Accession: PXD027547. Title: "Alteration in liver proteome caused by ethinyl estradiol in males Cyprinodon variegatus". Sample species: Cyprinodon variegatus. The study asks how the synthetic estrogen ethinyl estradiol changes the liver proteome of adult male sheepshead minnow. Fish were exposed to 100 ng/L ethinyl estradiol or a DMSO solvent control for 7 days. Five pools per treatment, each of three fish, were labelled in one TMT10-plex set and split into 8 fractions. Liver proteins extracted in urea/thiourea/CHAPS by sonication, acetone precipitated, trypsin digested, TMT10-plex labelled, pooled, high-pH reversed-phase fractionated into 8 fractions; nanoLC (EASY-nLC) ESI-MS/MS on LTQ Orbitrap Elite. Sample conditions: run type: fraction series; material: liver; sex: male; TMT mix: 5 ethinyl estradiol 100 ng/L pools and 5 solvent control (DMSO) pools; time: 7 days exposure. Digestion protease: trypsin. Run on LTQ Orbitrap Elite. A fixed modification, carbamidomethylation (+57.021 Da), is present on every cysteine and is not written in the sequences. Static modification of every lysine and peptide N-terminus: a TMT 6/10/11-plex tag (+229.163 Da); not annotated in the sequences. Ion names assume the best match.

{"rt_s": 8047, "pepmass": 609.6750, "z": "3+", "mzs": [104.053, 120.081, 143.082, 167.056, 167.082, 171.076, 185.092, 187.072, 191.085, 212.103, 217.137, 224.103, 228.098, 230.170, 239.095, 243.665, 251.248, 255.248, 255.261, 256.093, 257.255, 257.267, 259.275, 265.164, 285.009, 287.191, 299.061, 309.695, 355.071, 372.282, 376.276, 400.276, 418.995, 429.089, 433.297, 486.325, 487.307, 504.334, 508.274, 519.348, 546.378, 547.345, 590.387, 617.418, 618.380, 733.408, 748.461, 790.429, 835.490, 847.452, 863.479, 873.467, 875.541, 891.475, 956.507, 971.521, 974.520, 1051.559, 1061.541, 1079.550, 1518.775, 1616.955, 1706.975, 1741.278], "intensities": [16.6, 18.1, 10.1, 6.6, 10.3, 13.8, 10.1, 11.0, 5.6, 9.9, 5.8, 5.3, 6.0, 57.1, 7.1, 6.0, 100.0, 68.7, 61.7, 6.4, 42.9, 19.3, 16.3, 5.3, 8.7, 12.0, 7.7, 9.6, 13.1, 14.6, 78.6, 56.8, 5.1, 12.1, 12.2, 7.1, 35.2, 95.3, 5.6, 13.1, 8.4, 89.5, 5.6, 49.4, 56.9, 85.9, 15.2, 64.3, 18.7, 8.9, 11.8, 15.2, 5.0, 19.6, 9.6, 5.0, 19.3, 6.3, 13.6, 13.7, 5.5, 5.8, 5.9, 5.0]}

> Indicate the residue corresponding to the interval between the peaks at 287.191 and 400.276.
The separation is 113.085, consistent with leucine or isoleucine (L/I) at residue mass 113.084.

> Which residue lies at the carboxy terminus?
K (lysine).

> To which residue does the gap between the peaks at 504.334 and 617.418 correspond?
Here the gap is 113.084, a match for leucine or isoleucine (L/I) with its residue mass of 113.084.

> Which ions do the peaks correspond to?
y1 +K (376.276), y2 +Q (504.334), y3 +L (617.418), y4 +M (748.461), y5 +S (835.490), b1 +G (287.191), b2 +L (400.276), b3 +F (547.345), b4 +A (618.380), b5 +D (733.408), b6 +G (790.429), b7 +T (891.475), b9 +TS (1079.550), y2-18 (486.325), y2-17 (487.307), b7-18 (873.467), b8-18 (974.520), b9-18 (1061.541), a2 (372.282), a3 (519.348), a4 (590.387), a7 (863.479), a9 (1051.559), int. AD (187.072), M immonium (104.053), F immonium (120.081), tag ion (230.170)

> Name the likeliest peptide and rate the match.
GLFADGTTSMLQK
Confidence in the match: very high, 99%
Also possible: none